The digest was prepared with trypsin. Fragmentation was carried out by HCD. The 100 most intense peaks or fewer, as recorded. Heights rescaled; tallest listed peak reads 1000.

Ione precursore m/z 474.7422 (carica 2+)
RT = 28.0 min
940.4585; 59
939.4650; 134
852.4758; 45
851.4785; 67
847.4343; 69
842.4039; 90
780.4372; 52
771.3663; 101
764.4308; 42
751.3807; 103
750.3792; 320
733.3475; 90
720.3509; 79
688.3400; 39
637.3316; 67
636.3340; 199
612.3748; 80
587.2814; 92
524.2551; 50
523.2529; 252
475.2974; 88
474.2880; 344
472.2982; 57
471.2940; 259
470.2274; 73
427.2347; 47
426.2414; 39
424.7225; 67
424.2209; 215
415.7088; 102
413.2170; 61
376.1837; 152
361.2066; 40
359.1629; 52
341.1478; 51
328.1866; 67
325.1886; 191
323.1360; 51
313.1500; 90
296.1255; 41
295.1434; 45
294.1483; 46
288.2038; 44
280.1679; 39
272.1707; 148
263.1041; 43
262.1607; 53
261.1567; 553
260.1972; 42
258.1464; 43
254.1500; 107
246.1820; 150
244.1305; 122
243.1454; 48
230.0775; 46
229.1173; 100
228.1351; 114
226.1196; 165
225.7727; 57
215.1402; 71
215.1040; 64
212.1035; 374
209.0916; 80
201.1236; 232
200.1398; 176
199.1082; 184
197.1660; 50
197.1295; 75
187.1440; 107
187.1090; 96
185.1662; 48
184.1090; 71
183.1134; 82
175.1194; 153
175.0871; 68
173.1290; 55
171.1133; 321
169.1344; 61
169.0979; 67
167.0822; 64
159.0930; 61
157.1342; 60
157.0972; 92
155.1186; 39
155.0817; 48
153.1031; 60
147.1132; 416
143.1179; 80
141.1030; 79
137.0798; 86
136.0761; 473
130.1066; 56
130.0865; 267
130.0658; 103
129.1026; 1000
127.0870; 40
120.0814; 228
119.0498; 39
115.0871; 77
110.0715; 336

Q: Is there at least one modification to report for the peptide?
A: None.

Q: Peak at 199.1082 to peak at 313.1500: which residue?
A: The difference is 114.0418, which corresponds to asparagine (N), residue mass 114.0429.

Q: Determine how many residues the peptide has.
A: Number of residues: 8.

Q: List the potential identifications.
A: TPNLFDNK [98%]

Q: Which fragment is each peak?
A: y1-H2O = 129.1026 | y2 = 261.1567 | y1 = 147.1132 | a2 = 171.1133 | y6 = 750.3792 | y1-NH3 = 130.0865 | y4 = 523.2529 | immonium F = 120.0814 | y7++ = 424.2209 | y5 = 636.3340 | internal PNL = 325.1886 | b2 = 199.1082 | y3 = 376.1837 | y2-NH3 = 244.1305 | y6 isotope = 751.3807 | y7-NH3++ = 415.7088 | internal PNLFD = 587.2814 | b3 = 313.1500 | y6-NH3 = 733.3475 | y7 = 847.4343 | y7++ isotope = 424.7225 | y5 isotope = 637.3316 | y1-H2O isotope = 130.1066 | y2 isotope = 262.1607 | y4 isotope = 524.2551 | y2-H2O = 243.1454 | b3-H2O = 295.1434 | b3-NH3 = 296.1255

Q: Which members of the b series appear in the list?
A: b2 and b3.

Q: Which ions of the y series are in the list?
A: y1, y2, y3, y4, y5, y6 and y7.

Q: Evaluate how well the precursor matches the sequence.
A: The theoretical m/z is 474.7429, which gives an error of -1.5 ppm.

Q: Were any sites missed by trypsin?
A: No missed cleavages.